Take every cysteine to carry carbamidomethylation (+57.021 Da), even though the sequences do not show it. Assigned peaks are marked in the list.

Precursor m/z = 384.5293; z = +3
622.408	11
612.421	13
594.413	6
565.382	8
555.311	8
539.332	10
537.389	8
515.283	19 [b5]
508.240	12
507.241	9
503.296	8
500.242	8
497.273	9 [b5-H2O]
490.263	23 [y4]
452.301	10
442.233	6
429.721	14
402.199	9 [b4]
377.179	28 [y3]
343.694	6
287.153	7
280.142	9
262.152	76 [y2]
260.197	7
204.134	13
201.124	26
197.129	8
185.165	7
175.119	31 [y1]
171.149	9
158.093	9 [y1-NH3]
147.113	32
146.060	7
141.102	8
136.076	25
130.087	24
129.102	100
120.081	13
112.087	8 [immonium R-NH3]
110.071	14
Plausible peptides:
1) TKGDLM(ox)IDSR (99%)
Molecular formula: C46H82N14O18S; Mass error: +0.7 ppm; Precursor neutral mass: 1150.566 Da

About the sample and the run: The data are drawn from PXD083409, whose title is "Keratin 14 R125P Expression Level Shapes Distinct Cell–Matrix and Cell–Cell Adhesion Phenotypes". Source organism: Homo sapiens. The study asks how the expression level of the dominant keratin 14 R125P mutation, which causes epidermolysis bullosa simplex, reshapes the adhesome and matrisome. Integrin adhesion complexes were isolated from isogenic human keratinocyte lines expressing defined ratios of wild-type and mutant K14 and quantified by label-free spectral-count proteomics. Sample conditions: material: integrin adhesion complexes from keratinocytes; time: 72 h culture; extract: DTBP-crosslinked integrin adhesion complex isolation, in-gel trypsin digestion. The protease used was trypsin. The mass spectrometer used for acquisition was Q Exactive HF.